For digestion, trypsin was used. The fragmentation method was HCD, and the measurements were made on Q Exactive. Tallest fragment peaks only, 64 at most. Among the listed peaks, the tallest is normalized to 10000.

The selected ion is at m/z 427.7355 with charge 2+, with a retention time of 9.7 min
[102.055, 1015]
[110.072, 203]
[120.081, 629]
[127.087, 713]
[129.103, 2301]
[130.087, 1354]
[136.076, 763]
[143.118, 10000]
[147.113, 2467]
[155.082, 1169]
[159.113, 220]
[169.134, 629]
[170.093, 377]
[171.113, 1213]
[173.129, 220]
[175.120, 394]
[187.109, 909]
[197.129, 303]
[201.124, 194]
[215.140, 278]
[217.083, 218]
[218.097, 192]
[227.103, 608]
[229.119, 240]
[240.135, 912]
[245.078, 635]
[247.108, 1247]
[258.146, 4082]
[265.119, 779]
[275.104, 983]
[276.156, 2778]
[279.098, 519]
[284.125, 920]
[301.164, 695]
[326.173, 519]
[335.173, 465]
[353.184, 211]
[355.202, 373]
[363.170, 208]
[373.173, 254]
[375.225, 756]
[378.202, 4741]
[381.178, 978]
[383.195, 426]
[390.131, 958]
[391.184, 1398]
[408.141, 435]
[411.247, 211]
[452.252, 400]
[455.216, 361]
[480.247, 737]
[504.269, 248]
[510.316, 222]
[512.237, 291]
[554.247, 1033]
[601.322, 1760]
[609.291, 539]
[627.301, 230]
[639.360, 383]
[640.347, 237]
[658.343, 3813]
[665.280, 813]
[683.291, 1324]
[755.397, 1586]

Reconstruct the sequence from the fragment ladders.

Neutral precursor mass: 853.456 Da, from m/z 427.7355 at charge 2+.

Take water plus a proton (19.018) as the start and read the y series from the C-terminus:
y1 147.113: +128.095 = K
y2 276.156: +129.043 = E
y3 375.225: +99.069 = V
y4 504.269: +129.044 = E
y5 601.322: +97.053 = P
y6 658.343: +57.021 = G
y7 755.397: +97.054 = P
Last y ion to MH+: 99.07 = V

b series | from N-terminus | start H+ (1.007):
b2 197.129: +196.122 = a gap that may be P + V (this step gives no order)
b ion 480.247: +283.118 = a gap that may be P + W (this step gives no order)
From: last b ion; to: whole peptide (MH+ - H2O); difference: 356.21 = a gap (residues unknown)

The matching sequence is VPGPEVEK, which has a calculated mass of 853.455 Da.

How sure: 99%
Fragment assignments: {"102.055": "imm. E", "129.103": "y1-H2O", "130.087": "y1-NH3", "147.113": "y1", "169.134": "a2", "197.129": "b2", "258.146": "y2-H2O", "276.156": "y2", "284.125": "internal GPE", "301.164": "y5++", "326.173": "internal PEV", "375.225": "y3", "378.202": "y7++", "381.178": "internal PGPE", "383.195": "internal GPEV", "452.252": "a5", "455.216": "internal PEVE", "480.247": "b5", "504.269": "y4", "601.322": "y5", "609.291": "internal PGPEVE", "658.343": "y6", "755.397": "y7"}